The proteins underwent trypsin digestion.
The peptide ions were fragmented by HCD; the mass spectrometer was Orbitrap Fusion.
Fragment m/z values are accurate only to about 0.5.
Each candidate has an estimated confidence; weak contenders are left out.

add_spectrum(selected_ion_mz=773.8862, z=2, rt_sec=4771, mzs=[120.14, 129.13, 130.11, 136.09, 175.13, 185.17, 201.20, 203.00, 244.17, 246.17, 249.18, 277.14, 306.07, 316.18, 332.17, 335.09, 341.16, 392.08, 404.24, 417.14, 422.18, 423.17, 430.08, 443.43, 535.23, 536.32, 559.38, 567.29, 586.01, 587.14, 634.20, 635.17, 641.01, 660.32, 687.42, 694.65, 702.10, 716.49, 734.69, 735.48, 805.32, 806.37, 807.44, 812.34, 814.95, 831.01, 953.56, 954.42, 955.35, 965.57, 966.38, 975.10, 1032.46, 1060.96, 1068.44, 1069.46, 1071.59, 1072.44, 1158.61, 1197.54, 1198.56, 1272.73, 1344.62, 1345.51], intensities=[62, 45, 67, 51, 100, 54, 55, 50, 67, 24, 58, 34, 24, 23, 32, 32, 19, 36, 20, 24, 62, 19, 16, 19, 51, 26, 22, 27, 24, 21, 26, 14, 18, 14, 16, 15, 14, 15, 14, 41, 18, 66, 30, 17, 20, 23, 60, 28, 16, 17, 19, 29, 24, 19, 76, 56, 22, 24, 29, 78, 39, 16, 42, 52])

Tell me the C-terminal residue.
The residue is lysine (K).

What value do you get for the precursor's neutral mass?
With 1.00728 as the proton mass, (m/z − 1.00728) × 2 = 1545.758 Da.

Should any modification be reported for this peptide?
Modifications to report: none.

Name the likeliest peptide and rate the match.
  TTFEDFATVISSTK (prob. 99%)

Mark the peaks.
175.13 (a2), 1197.54 (y11), 1068.44 (y10), 806.37 (y8), 422.18 (y4), 120.14 (imm(F)), 953.56 (y9), 1069.46 (y10 iso1), 535.23 (y5), 203.00 (b2), 129.13 (y1-H2O), 1344.62 (y12), 735.48 (y7), 1198.56 (y11 iso1), 335.09 (y3), 332.17 (b3-H2O), 807.44 (y8 iso1), 954.42 (y9 iso1), 634.20 (y6), 423.17 (y4 iso1), 812.34 (b7), 635.17 (y6 iso1)

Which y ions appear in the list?
y3, y4, y5, y6, y7, y8, y9, y10, y11 and y12.

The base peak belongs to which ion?
What appears at m/z 175.13 is a2, namely the first 2 residues (TT), charge 1+, minus CO.

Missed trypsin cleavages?
None present.